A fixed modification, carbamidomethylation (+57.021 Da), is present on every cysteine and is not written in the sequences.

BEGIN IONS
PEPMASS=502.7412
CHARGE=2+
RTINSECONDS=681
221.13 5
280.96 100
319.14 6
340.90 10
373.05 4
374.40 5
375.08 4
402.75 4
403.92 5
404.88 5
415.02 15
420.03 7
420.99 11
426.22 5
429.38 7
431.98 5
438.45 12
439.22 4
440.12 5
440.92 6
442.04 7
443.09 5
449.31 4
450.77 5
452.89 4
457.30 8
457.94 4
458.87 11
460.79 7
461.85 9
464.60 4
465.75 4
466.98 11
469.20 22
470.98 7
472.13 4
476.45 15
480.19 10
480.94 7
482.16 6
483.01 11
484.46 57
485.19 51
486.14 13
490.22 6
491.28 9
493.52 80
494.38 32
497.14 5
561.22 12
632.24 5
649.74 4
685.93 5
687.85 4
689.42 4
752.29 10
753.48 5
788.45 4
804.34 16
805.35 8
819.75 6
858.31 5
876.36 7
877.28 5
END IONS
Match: LSDGAGGQGSR
Match probability: 0.95
PTMs: none
Monoisotopic mass: 1003.4683 Da
Error: -0.4 ppm
Matched intensity: 32%
Bond coverage: 5 of 10
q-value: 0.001
Observed mass: 1003.468 Da
Residues the ladder does not order: L1-S2, G6-Q8, G9-R11
Peak labels:
ion	m/z
y6++	280.96
y3+	319.14
b4+	373.05
b5-H2O+	426.22
prec-H2O++	493.52
y6+	561.22
y7+	632.24
y8+	689.42
y9+	804.34
y9+ isotope	805.35

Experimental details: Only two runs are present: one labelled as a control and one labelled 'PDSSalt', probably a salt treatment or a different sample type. Cleavage enzyme: trypsin. These are CID spectra. Fragment m/z values are accurate only to about 0.5.